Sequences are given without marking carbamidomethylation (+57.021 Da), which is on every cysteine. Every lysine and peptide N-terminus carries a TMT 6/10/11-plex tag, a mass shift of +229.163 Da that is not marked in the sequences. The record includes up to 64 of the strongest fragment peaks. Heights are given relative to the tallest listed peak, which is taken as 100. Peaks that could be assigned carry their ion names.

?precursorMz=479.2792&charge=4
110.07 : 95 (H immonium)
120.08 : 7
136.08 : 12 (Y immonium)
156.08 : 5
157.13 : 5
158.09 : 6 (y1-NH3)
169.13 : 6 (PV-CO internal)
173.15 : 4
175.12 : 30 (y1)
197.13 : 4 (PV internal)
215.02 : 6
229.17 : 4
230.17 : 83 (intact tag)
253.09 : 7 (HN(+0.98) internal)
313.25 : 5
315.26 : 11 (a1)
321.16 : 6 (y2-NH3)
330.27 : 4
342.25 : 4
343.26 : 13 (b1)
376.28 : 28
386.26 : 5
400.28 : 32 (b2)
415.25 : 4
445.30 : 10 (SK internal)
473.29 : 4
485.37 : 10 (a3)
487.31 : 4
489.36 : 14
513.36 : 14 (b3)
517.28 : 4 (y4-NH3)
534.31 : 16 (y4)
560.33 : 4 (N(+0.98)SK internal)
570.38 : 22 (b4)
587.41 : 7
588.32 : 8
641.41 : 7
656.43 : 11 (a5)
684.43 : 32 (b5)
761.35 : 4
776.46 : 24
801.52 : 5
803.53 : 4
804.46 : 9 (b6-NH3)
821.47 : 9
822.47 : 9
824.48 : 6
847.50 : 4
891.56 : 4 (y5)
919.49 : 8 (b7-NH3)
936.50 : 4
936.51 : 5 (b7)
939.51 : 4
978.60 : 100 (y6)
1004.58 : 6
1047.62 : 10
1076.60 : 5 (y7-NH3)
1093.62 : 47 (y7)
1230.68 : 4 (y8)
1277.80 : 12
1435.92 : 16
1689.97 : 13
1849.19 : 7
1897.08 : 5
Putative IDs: {"IGIGNHN(+0.98)SKPVYR": "99%"}
Chemical formula: C80[13C]8H142N22[15N]2O23
Intensity explained: 70%
Protein match: RNA polymerase-associated protein RTF1 homolog (RTF1, Q92541)
Position in protein: 389-401
Organism: Homo sapiens
Measured neutral mass: 1913.088 Da
Order not shown by the fragments: P10-Y12

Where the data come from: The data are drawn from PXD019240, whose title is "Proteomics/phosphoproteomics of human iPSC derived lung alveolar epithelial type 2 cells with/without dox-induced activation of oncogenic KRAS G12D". The sample was taken from Homo sapiens. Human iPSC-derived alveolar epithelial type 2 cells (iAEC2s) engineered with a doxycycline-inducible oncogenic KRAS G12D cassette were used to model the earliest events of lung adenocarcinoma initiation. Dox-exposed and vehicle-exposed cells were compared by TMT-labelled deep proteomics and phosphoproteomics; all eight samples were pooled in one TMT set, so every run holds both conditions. Conditions of this sample: strain: iPSC line with NKX2-1 GFP and SFTPC tdTomato reporters; material: iPSC-derived alveolar epithelial type 2 cells; genotype: doxycycline-inducible KRAS G12D in AAVS1; extract: whole proteome; tmt mix: doxycycline vs vehicle. Protein digestion was performed with trypsin. Tandem mass spectra were obtained on Q Exactive HF-X. Where isotope peaks gave a fragment's charge, it was converted to its singly charged m/z.